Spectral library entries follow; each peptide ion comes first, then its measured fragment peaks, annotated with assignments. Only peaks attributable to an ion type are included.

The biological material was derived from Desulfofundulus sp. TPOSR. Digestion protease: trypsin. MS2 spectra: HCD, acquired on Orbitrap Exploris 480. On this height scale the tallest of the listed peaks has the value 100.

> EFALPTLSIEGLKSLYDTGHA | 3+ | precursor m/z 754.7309
102.055   4 (a1)
110.072   13 (immonium H)
120.082   10 (immonium F)
136.076   5 (immonium Y)
143.118   5 (int GL-CO)
171.113   5 (int GL)
181.097   3 (int PT-H2O)
199.109   9 (int PT)
227.114   14 (y2)
249.125   36 (a2)
259.109   9 (b2-H2O)
277.119   29 (b2)
277.155   4 (int LY)
284.136   6 (y3)
294.183   5 (int LPT-H2O)
312.194   5 (int LPT)
330.145   26 (b3-H2O)
348.157   37 (b3)
385.182   14 (y4)
399.226   10 (int PTLS)
433.245   4 (a4)
461.235   4 (b4)
500.209   4 (y5)
641.352   6 (int PTLSIE)
663.278   8 (y6)
702.365   5 (y13++)
745.888   12 (y14++)
776.365   3 (y7)
802.421   13 (y15++)
844.438   6 (y16-NH3++)
852.952   13 (y16++)
863.380   16 (y8)
892.469   12 (y17-H2O++)
901.473   100 (y17++)
958.015   8 (y18++)
958.519   11 (y18++ M+1)
991.494   10 (y9)
993.524   10 (y19++)
1161.602   15 (y11)
1272.621   6 (y12-H2O)
1290.646   12 (y12)
1403.742   6 (y13)
1490.728   6 (y14)
Probability correct: 0.99

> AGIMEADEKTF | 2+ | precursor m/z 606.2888
102.055   34 (immonium E)
104.053   35 (immonium M)
120.081   48 (immonium F)
129.066   12 (b2)
166.088   26 (y1)
242.151   100 (b3)
267.136   16 (y2)
316.116   11 (int EAD)
395.232   26 (y3)
445.158   14 (int EADE)
485.713   11 (y8++)
502.239   10 (b5)
524.275   27 (y4)
639.298   26 (y5)
710.337   69 (y6)
821.377   19 (y7-H2O)
839.382   77 (y7)
970.424   64 (y8)
1046.477   10 (b10)
Probability correct: 0.99

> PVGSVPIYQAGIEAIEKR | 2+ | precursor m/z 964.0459
136.076   1 (immonium Y)
169.134   10 (a2)
175.120   5 (y1)
183.149   1 (int PI-CO)
197.129   9 (b2)
211.143   2 (int PI)
254.150   11 (b3)
303.215   5 (y2)
313.186   1 (a4)
323.173   16 (b4-H2O)
341.183   22 (b4)
412.257   14 (a5)
422.241   30 (b5-H2O)
432.257   3 (y3)
440.252   18 (b5)
537.300   3 (b6)
545.337   1 (y4)
573.303   2 (int PIYQA)
616.375   3 (y5)
622.391   1 (a7)
632.380   1 (b7-H2O)
639.345   2 (y11++)
650.382   3 (b7)
735.902   1 (y13-NH3++)
744.418   29 (y13++)
793.947   3 (y14++)
795.442   2 (b8-H2O)
813.461   2 (b8)
865.978   7 (y16++)
915.526   12 (y8)
941.515   3 (b9)
955.034   3 (p-H2O++)
955.533   5 (p-NH3++)
986.567   11 (y9)
1012.545   2 (b10)
1097.588   2 (y10-NH3)
1114.629   10 (y10)
1277.692   14 (y11)
1390.789   3 (y12)
1470.804   3 (y13-NH3)
1477.822   2 (b15-H2O)
1487.830   100 (y13)
1586.906   3 (y14)
1730.947   4 (y16)
Probability correct: 0.99